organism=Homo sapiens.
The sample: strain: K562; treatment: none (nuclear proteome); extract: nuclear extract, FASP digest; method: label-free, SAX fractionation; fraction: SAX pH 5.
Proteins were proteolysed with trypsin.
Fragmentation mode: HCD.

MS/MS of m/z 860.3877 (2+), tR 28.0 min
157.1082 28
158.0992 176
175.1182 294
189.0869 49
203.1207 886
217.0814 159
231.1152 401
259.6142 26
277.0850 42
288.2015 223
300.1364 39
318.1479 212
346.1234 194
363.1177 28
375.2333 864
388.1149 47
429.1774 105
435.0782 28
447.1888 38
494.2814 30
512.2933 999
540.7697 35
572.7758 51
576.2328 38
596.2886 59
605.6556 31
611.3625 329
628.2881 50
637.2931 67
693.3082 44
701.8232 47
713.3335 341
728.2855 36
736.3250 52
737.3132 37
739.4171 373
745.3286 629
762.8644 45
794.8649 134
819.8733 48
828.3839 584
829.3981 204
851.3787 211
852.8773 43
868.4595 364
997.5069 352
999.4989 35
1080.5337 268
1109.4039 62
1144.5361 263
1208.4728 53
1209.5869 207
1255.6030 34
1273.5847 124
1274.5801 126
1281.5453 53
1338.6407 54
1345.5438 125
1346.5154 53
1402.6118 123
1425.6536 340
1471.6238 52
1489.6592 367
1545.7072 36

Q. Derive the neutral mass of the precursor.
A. Result 1718.761 Da; calc: (m/z − 1.00728) × 2.

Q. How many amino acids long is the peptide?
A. The peptide has 14 residues.

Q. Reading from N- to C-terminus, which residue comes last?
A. R (arginine).

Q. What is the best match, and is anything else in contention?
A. MVSEEM[Oxidation]EEQVHSIR
Confidence: almost certain

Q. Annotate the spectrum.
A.
* 157.1082 = y1-H2O
* 175.1182 = y1
* 189.0869 = int. SE-CO
* 203.1207 = a2
* 217.0814 = int. SE
* 231.1152 = b2
* 277.0850 = int. EM[Oxidation]
* 288.2015 = y2
* 300.1364 = b3-H2O
* 318.1479 = b3
* 346.1234 = int. SEE
* 375.2333 = y3
* 429.1774 = b4-H2O
* 447.1888 = b4
* 494.2814 = y4-H2O
* 512.2933 = y4
* 540.7697 = y9-CH4SO++
* 572.7758 = y9++
* 576.2328 = b5
* 611.3625 = y5
* 628.2881 = y10-H2O++
* 637.2931 = y10++
* 693.3082 = y11-NH3++
* 701.8232 = y11++
* 713.3335 = y12-CH4SO++
* 736.3250 = y12-H2O++
* 739.4171 = y6
* 745.3286 = y12++
* 762.8644 = y13-CH4SO++
* 794.8649 = y13++
* 828.3839 = prec-CH4SO++
* 851.3787 = prec-H2O++
* 868.4595 = y7
* 997.5069 = y8
* 1080.5337 = y9-CH4SO
* 1109.4039 = b9
* 1144.5361 = y9
* 1208.4728 = b10
* 1209.5869 = y10-CH4SO
* 1273.5847 = y10
* 1274.5801 = y10 isotope
* 1345.5438 = b11
* 1402.6118 = y11
* 1425.6536 = y12-CH4SO
* 1471.6238 = y12-H2O
* 1489.6592 = y12

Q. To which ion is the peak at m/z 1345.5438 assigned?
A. m/z 1345.5438 corresponds to b11, i.e. the first 11 residues (MVSEEMEEQVH), charge 1+.

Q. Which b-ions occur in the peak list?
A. b2, b3, b4, b5, b9, b10 and b11.

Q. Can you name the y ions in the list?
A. y1, y2, y3, y4, y5, y6, y7, y8, y9, y10, y11, y12 and y13.